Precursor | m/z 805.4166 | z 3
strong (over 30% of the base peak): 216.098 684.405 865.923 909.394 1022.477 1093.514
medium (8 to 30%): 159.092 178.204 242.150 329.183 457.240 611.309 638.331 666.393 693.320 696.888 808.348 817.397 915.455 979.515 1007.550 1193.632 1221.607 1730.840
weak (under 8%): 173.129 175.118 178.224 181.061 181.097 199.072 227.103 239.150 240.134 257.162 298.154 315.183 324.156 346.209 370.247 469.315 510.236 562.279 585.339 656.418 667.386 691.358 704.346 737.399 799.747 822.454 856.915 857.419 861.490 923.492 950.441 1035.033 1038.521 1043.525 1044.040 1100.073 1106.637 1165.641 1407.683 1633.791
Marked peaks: 865.923 -> y14++ | 1093.514 -> y9 | 684.405 -> b6 | 909.394 -> y7 | 216.098 -> b2 | 1022.477 -> y8 | 638.331 -> int PPEWK | 693.320 -> y5 | 808.348 -> y6 | 329.183 -> b3 | 159.092 -> imm. W | 1193.632 -> b10 | 1221.607 -> y10 | 915.455 -> y15++ | 1007.550 -> b9 | 1730.840 -> y14 | 457.240 -> b4 | 979.515 -> y16++ | 666.393 -> b6-H2O | 817.397 -> y13++ | 242.150 -> int QL | 611.309 -> y10++ | 696.888 -> b12++ | 469.315 -> int LQKV | 1407.683 -> y11 | 585.339 -> b5 | 667.386 -> b6-NH3 | 324.156 -> int PPE | 1100.073 -> y18++ | 704.346 -> y11++ | 175.118 -> y1 | 857.419 -> y14-NH3++ | 861.490 -> b8-NH3 | 799.747 -> p-NH3+++ | 1633.791 -> y13 | 1035.033 -> y17-NH3++ | 562.279 -> y4 | 199.072 -> b2-NH3 | 227.103 -> int PE | 1043.525 -> y17++ | 257.162 -> int QK | 370.247 -> int LQK | 1165.641 -> a10 | 315.183 -> int WK | 856.915 -> y14-H2O++ | 510.236 -> int PPEW
Best candidate: SQLQKVPPEWKALTDMQQMR
How sure: 99%
Lower-ranked matches: none in contention
Mods: none
Chemical formula: C105H172N30O31S2
Calculated monoisotopic mass: 2413.2246 Da
Precursor error: +1.4 ppm
Cleavages seen: 15 of 19
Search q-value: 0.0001
Precursor neutral mass: 2413.228 Da
Order taken from the database: S1-Q2, P8-E9, Q17-M19

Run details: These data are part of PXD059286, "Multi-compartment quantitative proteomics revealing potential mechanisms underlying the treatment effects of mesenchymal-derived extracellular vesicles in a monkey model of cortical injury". Sampled organism(s): Macaca mulatta. Conditions of this sample: material: depleted plasma; health: cortical injury of primary motor cortex; time: 14 days after injury (before second infusion). The sample was digested using trypsin. Instrument and fragmentation method: Orbitrap Fusion Lumos, HCD.